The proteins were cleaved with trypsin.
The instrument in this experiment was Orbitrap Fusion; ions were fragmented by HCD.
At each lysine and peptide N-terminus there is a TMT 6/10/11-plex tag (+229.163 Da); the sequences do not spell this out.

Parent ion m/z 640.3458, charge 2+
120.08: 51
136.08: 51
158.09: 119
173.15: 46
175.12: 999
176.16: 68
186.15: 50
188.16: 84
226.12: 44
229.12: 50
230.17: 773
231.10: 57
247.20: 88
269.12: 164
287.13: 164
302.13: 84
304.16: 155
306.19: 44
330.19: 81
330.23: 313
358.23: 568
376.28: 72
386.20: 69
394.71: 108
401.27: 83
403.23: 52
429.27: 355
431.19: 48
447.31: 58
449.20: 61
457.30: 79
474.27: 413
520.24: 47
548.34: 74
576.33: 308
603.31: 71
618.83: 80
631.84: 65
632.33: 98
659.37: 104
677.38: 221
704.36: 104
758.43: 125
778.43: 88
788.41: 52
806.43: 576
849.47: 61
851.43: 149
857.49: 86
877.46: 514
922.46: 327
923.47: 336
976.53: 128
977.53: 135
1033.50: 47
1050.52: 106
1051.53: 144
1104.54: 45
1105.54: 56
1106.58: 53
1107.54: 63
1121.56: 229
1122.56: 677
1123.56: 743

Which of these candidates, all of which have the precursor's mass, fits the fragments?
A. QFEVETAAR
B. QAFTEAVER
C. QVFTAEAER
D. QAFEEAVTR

QAFTEAVER, listed as B. Per candidate, the matched b and y ions number 3 for A, 15 for B, 6 for C and 7 for D.

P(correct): 99%
Ions assigned: y1 at 175.12 | intact tag at 230.17 | b5 at 806.43 | b1 at 358.23 | b6 at 877.46 | y4 at 474.27 | b2 at 429.27 | y8 isotope at 923.47 | y8 at 922.46 | a1 at 330.23 | b3 at 576.33 | b4 at 677.38 | y2-17 at 287.13 | y2 at 304.16 | y7 at 851.43 | b7 isotope at 977.53 | b7 at 976.53 | y1-17 at 158.09 | b4-18 at 659.37 | y6 at 704.36 | prec-17^2 isotope at 632.33 | a5 at 778.43 | internal-TEA at 302.13 | a2 at 401.27 | a3 at 548.34 | y5 at 603.31 | y3-17 at 386.20 | prec-17^2 at 631.84 | a6 at 849.47 | internal-AFTE at 449.20 | internal-TE at 231.10 | b5-18 at 788.41 | y3 at 403.23 | imm. F at 120.08 | internal-VE at 229.12